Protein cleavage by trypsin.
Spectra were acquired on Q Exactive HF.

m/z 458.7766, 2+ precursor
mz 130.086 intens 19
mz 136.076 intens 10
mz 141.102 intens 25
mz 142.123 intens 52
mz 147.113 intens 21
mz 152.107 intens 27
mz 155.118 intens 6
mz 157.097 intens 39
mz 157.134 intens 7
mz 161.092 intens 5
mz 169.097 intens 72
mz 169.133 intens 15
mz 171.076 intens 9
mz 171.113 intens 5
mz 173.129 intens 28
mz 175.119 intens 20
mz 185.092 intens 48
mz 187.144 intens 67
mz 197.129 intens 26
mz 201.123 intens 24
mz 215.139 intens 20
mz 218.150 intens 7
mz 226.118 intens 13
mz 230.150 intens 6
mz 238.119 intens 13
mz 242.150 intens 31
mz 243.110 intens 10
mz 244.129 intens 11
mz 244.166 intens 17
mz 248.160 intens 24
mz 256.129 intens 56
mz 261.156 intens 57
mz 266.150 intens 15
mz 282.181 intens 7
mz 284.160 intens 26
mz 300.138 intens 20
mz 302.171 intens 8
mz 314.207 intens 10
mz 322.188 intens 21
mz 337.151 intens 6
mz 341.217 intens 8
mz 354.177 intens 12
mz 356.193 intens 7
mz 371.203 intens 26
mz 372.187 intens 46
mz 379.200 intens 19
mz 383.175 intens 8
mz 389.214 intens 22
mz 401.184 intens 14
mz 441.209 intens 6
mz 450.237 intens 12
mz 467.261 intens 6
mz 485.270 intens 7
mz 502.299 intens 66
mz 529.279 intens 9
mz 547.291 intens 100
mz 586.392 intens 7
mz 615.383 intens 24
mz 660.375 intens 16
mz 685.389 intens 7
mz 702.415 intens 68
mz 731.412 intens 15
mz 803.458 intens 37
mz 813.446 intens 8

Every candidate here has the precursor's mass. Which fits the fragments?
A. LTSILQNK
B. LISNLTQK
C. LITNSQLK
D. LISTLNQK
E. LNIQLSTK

A, i.e. LTSILQNK. Matched b and y fragment ions: 9 for A, 4 for B, 2 for C, 6 for D and 4 for E.

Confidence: 99%
Peak labels:
y1-NH3 130.086
y1 147.113
a2 187.144
b2-H2O 197.129
b2 215.139
y2-NH3 244.129
y2 261.156
b3-H2O 284.160
b3 302.171
SIL internal 314.207
LQN internal 356.193
y3-H2O 371.203
y3-NH3 372.187
y3 389.214
y4-NH3 485.270
y4 502.299
y5 615.383
y6-NH3 685.389
y6 702.415
y7 803.458
Probable co-eluting peptide: SPAIPAMTK, charge 2, m/z 458.25; its peaks: b2 185.092, y2 248.160, b3 256.129, y3 379.200, y4 450.237, y5 547.291, y6 660.375, y7 731.412